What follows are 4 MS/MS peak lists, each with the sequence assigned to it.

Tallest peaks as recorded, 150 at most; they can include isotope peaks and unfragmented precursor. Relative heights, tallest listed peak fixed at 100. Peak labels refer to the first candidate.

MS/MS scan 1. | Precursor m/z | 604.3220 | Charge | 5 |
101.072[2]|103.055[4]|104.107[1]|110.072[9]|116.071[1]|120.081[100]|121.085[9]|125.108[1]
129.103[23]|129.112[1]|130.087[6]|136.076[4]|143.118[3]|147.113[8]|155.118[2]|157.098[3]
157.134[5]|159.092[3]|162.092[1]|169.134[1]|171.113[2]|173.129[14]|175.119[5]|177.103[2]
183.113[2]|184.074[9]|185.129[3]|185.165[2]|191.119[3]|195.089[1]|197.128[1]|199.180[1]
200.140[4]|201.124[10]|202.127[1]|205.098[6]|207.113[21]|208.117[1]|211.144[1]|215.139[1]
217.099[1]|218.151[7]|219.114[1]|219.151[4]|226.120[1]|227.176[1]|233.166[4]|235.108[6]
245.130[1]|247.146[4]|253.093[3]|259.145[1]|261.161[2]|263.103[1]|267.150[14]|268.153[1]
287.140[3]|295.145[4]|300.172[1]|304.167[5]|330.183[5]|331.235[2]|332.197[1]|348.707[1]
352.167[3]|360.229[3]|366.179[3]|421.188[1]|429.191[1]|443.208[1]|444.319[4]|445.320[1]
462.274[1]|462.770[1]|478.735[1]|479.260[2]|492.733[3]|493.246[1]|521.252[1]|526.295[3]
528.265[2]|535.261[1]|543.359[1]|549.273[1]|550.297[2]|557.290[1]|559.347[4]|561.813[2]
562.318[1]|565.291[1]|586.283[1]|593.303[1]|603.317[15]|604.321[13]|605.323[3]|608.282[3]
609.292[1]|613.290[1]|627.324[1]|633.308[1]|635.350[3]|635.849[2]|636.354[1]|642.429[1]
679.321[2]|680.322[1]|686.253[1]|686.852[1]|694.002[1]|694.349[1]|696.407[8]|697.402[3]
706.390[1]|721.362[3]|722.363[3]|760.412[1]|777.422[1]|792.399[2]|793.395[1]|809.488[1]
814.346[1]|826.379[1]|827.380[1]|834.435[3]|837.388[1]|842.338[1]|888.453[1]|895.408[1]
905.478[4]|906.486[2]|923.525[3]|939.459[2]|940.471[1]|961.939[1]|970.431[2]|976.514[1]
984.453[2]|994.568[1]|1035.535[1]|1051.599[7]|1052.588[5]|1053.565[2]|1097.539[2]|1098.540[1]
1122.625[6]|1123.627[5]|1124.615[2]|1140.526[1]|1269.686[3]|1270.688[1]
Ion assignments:
m/z 147.113: y1
m/z 218.151: y2
m/z 331.235: y3
m/z 444.319: y4
m/z 559.347: y5
m/z 696.407: y6
m/z 348.707: y6²⁺
m/z 809.488: y7
m/z 923.525: y8
m/z 462.274: y8²⁺
m/z 994.568: y9
m/z 332.197: y9³⁺
m/z 1051.599: y10
m/z 526.295: y10²⁺
m/z 1122.625: y11
m/z 561.813: y11²⁺
m/z 1269.686: y12
m/z 635.350: y12²⁺
m/z 1052.588: y21²⁺
m/z 201.124: b2
m/z 129.103: y1-H2O
m/z 130.087: y1-NH3
m/z 200.140: y2-H2O
m/z 183.113: b2-H2O
m/z 330.183: b3-H2O
m/z 939.459: b18-NH3²⁺
m/z 173.129: a2
m/z 143.118: int. VA-CO
m/z 157.098: int. GV
m/z 157.134: int. AL-CO
m/z 171.113: int. VA
m/z 177.103: int. FG-CO
m/z 185.129: int. AL
m/z 191.119: int. FA-CO
m/z 195.089: int. GH
m/z 199.180: int. II-CO
m/z 205.098: int. FG
m/z 207.113: int. SF-CO
m/z 217.099: int. SF-H2O
m/z 219.114: int. FA
m/z 219.151: int. VF-CO
m/z 227.176: int. II
m/z 233.166: int. LF-CO
m/z 235.108: int. SF
m/z 247.146: int. VF
m/z 253.093: int. HD
m/z 261.161: int. LF
m/z 263.103: int. FD
m/z 267.150: int. FF-CO
m/z 295.145: int. FF
m/z 304.167: int. FGV
m/z 352.167: int. FFG
m/z 366.179: int. IHD
m/z 479.260: int. IHDI
m/z 110.072: immonium H
m/z 120.081: immonium F
m/z 121.085: immonium F 13C
m/z 202.127: b2 13C
m/z 208.117: int. SF-CO 13C
m/z 268.153: int. FF-CO 13C
m/z 445.320: y4 13C
m/z 562.318: y11²⁺ 13C
m/z 635.849: y12²⁺ 13C
m/z 636.354: y12²⁺ 13C2
m/z 1123.627: y11 13C
m/z 1270.688: y12 13C
Sequence: LSFFGVFDGHGGDKVALFAGANIHDIIAK picked at isotope +1
Reliability: secure
Other possibilities: nothing close
Mods: none | Theoretical neutral mass: 3015.5607 Da | Intensity explained: 70% | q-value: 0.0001 | Observed mass: 3016.574 Da (M+1 peak)

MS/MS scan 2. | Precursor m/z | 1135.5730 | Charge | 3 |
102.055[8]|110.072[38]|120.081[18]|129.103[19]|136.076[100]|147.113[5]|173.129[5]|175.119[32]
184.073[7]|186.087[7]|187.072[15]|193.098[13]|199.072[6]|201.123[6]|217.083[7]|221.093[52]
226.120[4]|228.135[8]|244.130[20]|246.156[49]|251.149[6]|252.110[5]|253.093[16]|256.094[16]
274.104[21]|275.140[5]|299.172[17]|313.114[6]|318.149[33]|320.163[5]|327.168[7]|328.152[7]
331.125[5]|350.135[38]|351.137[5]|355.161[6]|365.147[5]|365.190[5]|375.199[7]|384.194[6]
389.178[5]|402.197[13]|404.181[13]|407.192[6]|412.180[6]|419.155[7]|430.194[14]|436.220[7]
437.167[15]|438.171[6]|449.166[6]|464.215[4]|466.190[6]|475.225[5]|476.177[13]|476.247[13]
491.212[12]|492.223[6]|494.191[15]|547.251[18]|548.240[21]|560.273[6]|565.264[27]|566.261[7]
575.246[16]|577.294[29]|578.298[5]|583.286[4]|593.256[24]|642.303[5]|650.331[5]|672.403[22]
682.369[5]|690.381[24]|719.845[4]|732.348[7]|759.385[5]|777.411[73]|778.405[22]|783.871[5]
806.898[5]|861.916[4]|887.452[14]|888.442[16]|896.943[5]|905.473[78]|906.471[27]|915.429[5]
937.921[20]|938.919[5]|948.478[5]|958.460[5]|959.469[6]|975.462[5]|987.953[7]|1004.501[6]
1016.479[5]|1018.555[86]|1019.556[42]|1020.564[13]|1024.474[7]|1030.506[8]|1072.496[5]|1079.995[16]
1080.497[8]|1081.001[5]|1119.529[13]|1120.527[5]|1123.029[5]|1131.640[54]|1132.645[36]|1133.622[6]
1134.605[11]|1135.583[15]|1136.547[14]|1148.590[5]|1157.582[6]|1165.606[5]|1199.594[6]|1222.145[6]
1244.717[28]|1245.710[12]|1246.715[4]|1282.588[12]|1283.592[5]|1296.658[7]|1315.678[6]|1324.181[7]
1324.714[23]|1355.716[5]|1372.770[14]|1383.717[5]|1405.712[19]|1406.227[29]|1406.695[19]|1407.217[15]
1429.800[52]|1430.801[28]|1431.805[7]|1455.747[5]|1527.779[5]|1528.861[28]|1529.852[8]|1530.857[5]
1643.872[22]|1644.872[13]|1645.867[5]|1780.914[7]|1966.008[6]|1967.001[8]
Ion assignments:
m/z 175.119: y1
m/z 246.156: y2
m/z 375.199: y3
m/z 476.247: y4
m/z 577.294: y5
m/z 690.381: y6
m/z 777.411: y7
m/z 905.473: y8
m/z 1018.555: y9
m/z 1131.640: y10
m/z 1244.717: y11
m/z 1372.770: y12
m/z 1429.800: y13
m/z 1528.861: y14
m/z 1643.872: y15
m/z 1966.008: y18
m/z 1165.606: y21²⁺
m/z 1222.145: y22²⁺
m/z 1324.181: y24²⁺
m/z 1405.712: y25²⁺
m/z 221.093: b2
m/z 350.135: b3
m/z 437.167: b4
m/z 494.191: b5
m/z 593.256: b6
m/z 937.921: b17²⁺
m/z 1079.995: b20²⁺
m/z 560.273: y5-NH3
m/z 759.385: y7-H2O
m/z 887.452: y8-H2O
m/z 888.442: y8-NH3
m/z 1315.678: y24-NH3²⁺
m/z 419.155: b4-H2O
m/z 476.177: b5-H2O
m/z 575.246: b6-H2O
m/z 1455.747: b27-NH3²⁺
m/z 193.098: a2
m/z 466.190: a5
m/z 565.264: a6
m/z 173.129: int. SI-CO
m/z 186.087: int. NA
m/z 187.072: int. GE
m/z 199.072: int. ES-H2O
m/z 201.123: int. SI
m/z 217.083: int. ES
m/z 226.120: int. SGV-H2O
m/z 228.135: int. LN
m/z 244.130: int. SGV
m/z 251.149: int. HL
m/z 252.110: int. NH
m/z 253.093: int. HD
m/z 256.094: int. GES-H2O
m/z 274.104: int. GES
m/z 299.172: int. LNA
m/z 320.163: int. GVY
m/z 331.125: int. GESG
m/z 365.190: int. LNH
m/z 407.192: int. SGVY
m/z 438.171: int. NAHD
m/z 102.055: immonium E
m/z 110.072: immonium H
m/z 120.081: immonium F
m/z 136.076: immonium Y
m/z 351.137: b3 13C
m/z 578.298: y5 13C
m/z 906.471: y8 13C
m/z 1019.556: y9 13C
m/z 1020.564: y9 13C2
m/z 1080.497: b20²⁺ 13C
m/z 1081.001: b20²⁺ 13C2
m/z 1132.645: y10 13C
m/z 1245.710: y11 13C
m/z 1246.715: y11 13C2
m/z 1430.801: y13 13C
m/z 1431.805: y13 13C2
m/z 1529.852: y14 13C
m/z 1530.857: y14 13C2
m/z 1644.872: y15 13C
m/z 1645.867: y15 13C2
m/z 1967.001: y18 13C
Sequence: YGESGVYGFLNHLNAHDVGQLLLQSITTEAR picked at isotope +2
Reliability: secure
Other possibilities: nothing close
Mods: none | Theoretical neutral mass: 3401.7004 Da | Intensity explained: 71% | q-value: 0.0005 | Observed mass: 3403.697 Da (M+2 peak)

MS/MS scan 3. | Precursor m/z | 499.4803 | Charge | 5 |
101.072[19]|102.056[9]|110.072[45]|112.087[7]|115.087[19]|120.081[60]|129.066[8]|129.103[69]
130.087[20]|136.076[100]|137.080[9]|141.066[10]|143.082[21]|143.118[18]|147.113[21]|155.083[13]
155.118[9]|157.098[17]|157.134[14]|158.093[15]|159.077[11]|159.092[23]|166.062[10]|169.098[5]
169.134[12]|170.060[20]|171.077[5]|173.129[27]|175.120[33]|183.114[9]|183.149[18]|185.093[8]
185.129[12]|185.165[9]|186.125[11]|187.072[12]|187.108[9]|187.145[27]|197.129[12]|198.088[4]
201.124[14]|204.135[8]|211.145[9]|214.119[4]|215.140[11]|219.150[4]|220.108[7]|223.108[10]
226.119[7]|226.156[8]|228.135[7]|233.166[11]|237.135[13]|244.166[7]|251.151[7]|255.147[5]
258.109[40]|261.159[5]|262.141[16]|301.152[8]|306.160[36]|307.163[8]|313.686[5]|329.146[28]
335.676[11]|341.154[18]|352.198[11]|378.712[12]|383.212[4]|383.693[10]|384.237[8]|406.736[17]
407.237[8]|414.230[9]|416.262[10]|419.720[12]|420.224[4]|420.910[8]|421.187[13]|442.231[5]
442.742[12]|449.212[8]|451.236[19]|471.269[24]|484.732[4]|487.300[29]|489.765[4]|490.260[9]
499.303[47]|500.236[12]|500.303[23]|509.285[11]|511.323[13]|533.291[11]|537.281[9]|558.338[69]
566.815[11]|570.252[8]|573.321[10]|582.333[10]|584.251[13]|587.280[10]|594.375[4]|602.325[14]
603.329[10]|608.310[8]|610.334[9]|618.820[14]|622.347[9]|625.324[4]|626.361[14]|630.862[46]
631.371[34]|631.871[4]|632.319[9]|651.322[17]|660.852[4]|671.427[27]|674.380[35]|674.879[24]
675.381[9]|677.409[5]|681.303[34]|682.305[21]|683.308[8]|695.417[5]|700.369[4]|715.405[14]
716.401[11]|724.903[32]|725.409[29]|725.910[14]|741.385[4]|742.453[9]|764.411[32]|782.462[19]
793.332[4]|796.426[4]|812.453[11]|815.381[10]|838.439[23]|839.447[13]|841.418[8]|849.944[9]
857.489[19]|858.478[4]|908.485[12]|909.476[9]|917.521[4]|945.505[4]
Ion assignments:
m/z 147.113: y1
m/z 244.166: y2
m/z 626.361: y5
m/z 313.686: y5²⁺
m/z 908.485: y8
m/z 582.333: y10²⁺
m/z 630.862: y11²⁺
m/z 420.910: y11³⁺
m/z 674.380: y12²⁺
m/z 724.903: y13²⁺
m/z 849.944: y15²⁺
m/z 157.098: b2
m/z 228.135: b3
m/z 573.321: b11²⁺
m/z 130.087: y1-NH3
m/z 226.156: y2-H2O
m/z 622.347: y11-NH3²⁺
m/z 608.310: b12-NH3²⁺
m/z 129.103: a2
m/z 384.237: int. GAVR
m/z 102.056: immonium E
m/z 112.087: immonium R-NH3
m/z 136.076: immonium Y
m/z 137.080: immonium Y 13C
m/z 674.879: y12²⁺ 13C
m/z 675.381: y12²⁺ 13C2
m/z 725.409: y13²⁺ 13C
m/z 725.910: y13²⁺ 13C2
Sequence: VGAVRPLTSYTSPVRPNAPERPK picked at isotope +1
Reliability: probable
Other possibilities: nothing close
Mods: none | Theoretical neutral mass: 2491.3659 Da | Intensity explained: 25% | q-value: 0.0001 | Observed mass: 2492.365 Da (M+1 peak)

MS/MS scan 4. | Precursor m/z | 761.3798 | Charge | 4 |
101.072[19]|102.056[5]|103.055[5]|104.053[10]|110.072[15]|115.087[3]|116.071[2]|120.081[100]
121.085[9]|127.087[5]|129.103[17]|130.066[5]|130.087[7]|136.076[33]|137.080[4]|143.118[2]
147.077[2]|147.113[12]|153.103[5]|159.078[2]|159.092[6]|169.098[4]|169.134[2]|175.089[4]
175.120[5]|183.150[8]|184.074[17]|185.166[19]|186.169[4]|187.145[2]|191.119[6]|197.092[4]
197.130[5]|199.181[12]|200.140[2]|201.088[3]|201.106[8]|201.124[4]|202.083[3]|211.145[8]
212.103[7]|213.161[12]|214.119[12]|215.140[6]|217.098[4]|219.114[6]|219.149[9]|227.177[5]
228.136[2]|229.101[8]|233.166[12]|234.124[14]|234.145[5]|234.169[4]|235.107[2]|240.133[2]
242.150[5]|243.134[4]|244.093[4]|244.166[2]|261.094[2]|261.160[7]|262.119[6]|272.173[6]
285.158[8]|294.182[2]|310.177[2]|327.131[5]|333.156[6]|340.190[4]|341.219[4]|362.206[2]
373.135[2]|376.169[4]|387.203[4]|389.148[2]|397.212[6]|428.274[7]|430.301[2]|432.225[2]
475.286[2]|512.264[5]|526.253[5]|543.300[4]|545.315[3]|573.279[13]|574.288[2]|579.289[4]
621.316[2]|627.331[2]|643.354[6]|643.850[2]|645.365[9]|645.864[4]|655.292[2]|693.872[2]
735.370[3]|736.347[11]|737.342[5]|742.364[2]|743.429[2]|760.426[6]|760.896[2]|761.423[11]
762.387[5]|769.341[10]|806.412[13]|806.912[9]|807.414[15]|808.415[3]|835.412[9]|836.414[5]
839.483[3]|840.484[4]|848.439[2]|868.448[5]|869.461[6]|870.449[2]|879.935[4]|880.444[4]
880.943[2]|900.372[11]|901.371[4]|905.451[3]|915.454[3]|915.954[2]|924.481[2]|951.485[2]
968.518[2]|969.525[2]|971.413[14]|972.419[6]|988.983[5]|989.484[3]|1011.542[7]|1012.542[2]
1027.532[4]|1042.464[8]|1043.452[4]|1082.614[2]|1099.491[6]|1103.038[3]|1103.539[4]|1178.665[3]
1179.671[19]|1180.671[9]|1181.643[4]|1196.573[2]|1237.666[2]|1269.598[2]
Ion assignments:
m/z 175.120: y1
m/z 272.173: y2
m/z 428.274: y3
m/z 543.300: y4
m/z 643.354: y11²⁺
m/z 806.412: y14²⁺
m/z 879.935: y15²⁺
m/z 915.454: y16²⁺
m/z 988.983: y17²⁺
m/z 1103.038: y19²⁺
m/z 573.279: b5
m/z 736.347: b6
m/z 835.412: b7
m/z 1027.532: y9-NH3
m/z 807.414: a7
m/z 327.131: int. PND
m/z 341.219: int. QIV
m/z 376.169: int. PMF
m/z 101.072: immonium Q
m/z 104.053: immonium M
m/z 120.081: immonium F
m/z 136.076: immonium Y
m/z 121.085: immonium F 13C
m/z 137.080: immonium Y 13C
m/z 643.850: y11²⁺ 13C
m/z 806.912: y14²⁺ 13C
m/z 808.415: a7 13C
m/z 836.414: b7 13C
m/z 880.444: y15²⁺ 13C
m/z 880.943: y15²⁺ 13C2
m/z 915.954: y16²⁺ 13C
m/z 989.484: y17²⁺ 13C
m/z 1103.539: y19²⁺ 13C
Sequence: GRFPDYVPMFAFPNDIQIVSSDDRPR picked at isotope +3
Reliability: probable
Other possibilities: nothing close
Mods: none | Theoretical neutral mass: 3038.4709 Da | Intensity explained: 35% | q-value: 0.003 | Observed mass: 3041.490 Da (M+3 peak)

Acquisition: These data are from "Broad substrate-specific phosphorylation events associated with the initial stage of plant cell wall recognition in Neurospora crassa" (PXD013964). The sample comes from Neurospora crassa. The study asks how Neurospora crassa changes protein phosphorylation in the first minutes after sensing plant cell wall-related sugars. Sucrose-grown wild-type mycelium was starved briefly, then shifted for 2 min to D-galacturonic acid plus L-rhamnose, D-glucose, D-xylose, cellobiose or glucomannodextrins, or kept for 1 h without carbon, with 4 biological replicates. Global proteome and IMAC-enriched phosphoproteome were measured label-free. Experimental condition: strain: FGSC 2489; genotype: wild type; medium: Vogel's salts, pre-grown on 2% sucrose; treatment: cellobiose; dose: 0.5%; time: 2 minute. Peptides were produced with trypsin as the protease. MS instrument: Q Exactive.